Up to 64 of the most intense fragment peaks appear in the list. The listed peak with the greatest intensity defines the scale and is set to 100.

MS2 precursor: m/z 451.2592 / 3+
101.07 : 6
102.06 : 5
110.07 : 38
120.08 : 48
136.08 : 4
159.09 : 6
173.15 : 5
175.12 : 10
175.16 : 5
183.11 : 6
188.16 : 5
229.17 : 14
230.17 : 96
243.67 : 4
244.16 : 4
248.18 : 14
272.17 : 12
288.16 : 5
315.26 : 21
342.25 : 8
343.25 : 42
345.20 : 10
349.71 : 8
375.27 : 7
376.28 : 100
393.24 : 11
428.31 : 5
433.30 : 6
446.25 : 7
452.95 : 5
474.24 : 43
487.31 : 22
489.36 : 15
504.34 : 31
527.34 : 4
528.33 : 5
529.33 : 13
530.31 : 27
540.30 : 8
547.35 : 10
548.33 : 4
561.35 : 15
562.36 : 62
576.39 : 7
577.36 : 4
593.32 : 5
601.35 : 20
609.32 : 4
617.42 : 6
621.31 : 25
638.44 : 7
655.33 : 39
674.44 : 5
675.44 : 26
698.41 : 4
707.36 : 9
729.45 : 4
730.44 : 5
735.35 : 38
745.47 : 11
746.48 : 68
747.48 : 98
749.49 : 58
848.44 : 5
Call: (tmt)-DEFNLQK(tmt) - 99%
Formula: C55[13C]8H100N12[15N]2O18
Calculated mass: 1350.7549 Da
Share of listed intensity explained: 38%
Cleavages seen: 6 of 6
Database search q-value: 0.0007
Protein: ER membrane protein complex subunit 1 (Emc1, A0A8I5ZYA8)
Residues: 531-537
Taxon: Rattus norvegicus
Neutral mass: 1350.756 Da
Stretches of unproven order: none
Ion assignments:
101.07 : 6 (imm Q)
102.06 : 5 (imm E)
110.07 : 38 (none)
120.08 : 48 (imm F)
136.08 : 4 (none)
159.09 : 6 (none)
173.15 : 5 (none)
175.12 : 10 (none)
175.16 : 5 (none)
183.11 : 6 (none)
188.16 : 5 (none)
229.17 : 14 (none)
230.17 : 96 (cleaved tag)
243.67 : 4 (none)
244.16 : 4 (y2-NH3^2)
248.18 : 14 (none)
272.17 : 12 (none)
288.16 : 5 (none)
315.26 : 21 (none)
342.25 : 8 (none)
343.25 : 42 (none)
345.20 : 10 (b1)
349.71 : 8 (none)
375.27 : 7 (none)
376.28 : 100 (y1)
393.24 : 11 (none)
428.31 : 5 (none)
433.30 : 6 (none)
446.25 : 7 (a2)
452.95 : 5 (none)
474.24 : 43 (b2)
487.31 : 22 (y2-NH3)
489.36 : 15 (none)
504.34 : 31 (y2)
527.34 : 4 (none)
528.33 : 5 (none)
529.33 : 13 (none)
530.31 : 27 (none)
540.30 : 8 (none)
547.35 : 10 (none)
548.33 : 4 (none)
561.35 : 15 (none)
562.36 : 62 (none)
576.39 : 7 (none)
577.36 : 4 (none)
593.32 : 5 (a3)
601.35 : 20 (none)
609.32 : 4 (none)
617.42 : 6 (y3)
621.31 : 25 (b3)
638.44 : 7 (none)
655.33 : 39 (none)
674.44 : 5 (none)
675.44 : 26 (none)
698.41 : 4 (none)
707.36 : 9 (a4)
729.45 : 4 (none)
730.44 : 5 (none)
735.35 : 38 (b4)
745.47 : 11 (none)
746.48 : 68 (none)
747.48 : 98 (none)
749.49 : 58 (none)
848.44 : 5 (b5)

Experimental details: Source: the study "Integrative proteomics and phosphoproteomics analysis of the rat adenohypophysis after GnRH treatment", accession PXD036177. The biological source of the sample is Rattus norvegicus. Sample details: material: adenohypophysis; multiplexed conditions: negative control and GnRH (gonadorelin) treated. Digestion of the proteins employed trypsin. Acquired on Q Exactive HF with HCD.